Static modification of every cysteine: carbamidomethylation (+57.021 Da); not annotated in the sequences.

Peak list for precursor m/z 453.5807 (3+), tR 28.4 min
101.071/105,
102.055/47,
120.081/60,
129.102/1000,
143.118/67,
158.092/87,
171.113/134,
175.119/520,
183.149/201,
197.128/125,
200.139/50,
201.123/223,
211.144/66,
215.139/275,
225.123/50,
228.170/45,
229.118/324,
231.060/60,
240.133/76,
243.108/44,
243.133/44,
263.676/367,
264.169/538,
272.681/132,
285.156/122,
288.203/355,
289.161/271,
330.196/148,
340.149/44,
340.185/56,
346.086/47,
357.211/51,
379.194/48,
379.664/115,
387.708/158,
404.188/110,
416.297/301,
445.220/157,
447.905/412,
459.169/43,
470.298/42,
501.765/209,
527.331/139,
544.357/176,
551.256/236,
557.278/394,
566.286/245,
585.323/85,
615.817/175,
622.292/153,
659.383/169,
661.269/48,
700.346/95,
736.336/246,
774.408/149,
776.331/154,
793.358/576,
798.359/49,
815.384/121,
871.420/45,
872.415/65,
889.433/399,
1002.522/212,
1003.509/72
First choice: KVEIDDDQKLR
Chance of being right: 99%
Mods: none
Elemental formula: C57H99N17O21
Calculated mass: 1357.7201 Da
Error: +0.1 ppm
Backbone bonds with an ion: 10 of 10
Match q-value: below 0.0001
Neutral mass: 1357.720 Da
Residues whose order the peaks leave open: none
Interpreted peaks:
101.071/105 imm Q,
102.055/47 imm E,
120.081/60 n/a,
129.102/1000 n/a,
143.118/67 n/a,
158.092/87 y(1)-17,
171.113/134 n/a,
175.119/520 y(1),
183.149/201 n/a,
197.128/125 n/a,
200.139/50 y(3)-17(2+),
201.123/223 internal VE-28,
211.144/66 b(2)-17,
215.139/275 internal EI-28,
225.123/50 internal EI-18,
228.170/45 b(2),
229.118/324 internal VE,
231.060/60 internal DD,
240.133/76 n/a,
243.108/44 n/a,
243.133/44 internal EI,
263.676/367 n/a,
264.169/538 y(4)-17(2+),
272.681/132 y(4)(2+),
285.156/122 n/a,
288.203/355 y(2),
289.161/271 n/a,
330.196/148 y(5)(2+),
340.149/44 n/a,
340.185/56 b(3)-17,
346.086/47 internal DDD,
357.211/51 b(3),
379.194/48 y(6)-17(2+),
379.664/115 n/a,
387.708/158 y(6)(2+),
404.188/110 n/a,
416.297/301 y(3),
445.220/157 y(7)(2+),
447.905/412 precursor-17(3+),
459.169/43 internal IDDD,
470.298/42 b(4),
501.765/209 y(8)(2+),
527.331/139 y(4)-17,
544.357/176 y(4),
551.256/236 n/a,
557.278/394 y(9)-18(2+),
566.286/245 y(9)(2+),
585.323/85 b(5),
615.817/175 y(10)(2+),
622.292/153 n/a,
659.383/169 y(5),
661.269/48 n/a,
700.346/95 b(6),
736.336/246 n/a,
774.408/149 y(6),
776.331/154 n/a,
793.358/576 n/a,
798.359/49 b(7)-17,
815.384/121 b(7),
871.420/45 y(7)-18,
872.415/65 y(7)-17,
889.433/399 y(7),
1002.522/212 y(8),
1003.509/72 n/a
Probable second peptide in the scan: IGNAFDNR, 2+, precursor 453.72. Ions: 171.113 is b(2); 285.156 is b(3); 289.161 is y(2); 404.188 is y(3); 551.256 is y(4); 622.292 is y(5); 736.336 is y(6); 793.358 is y(7)

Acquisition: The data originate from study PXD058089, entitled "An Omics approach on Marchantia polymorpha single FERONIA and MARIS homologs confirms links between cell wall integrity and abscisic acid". Taxonomy: Marchantia polymorpha. Conditions of this sample: run type: fraction series; material: thallus with rhizoids; pooled conditions: Tak-1, Tak-2, Mpfer-1, Mpmri-1; extract: strong cation exchange fractionation; fraction: SCX fraction 8. The digestion used trypsin. The instrument in this experiment was Q Exactive Plus; ions were fragmented by HCD.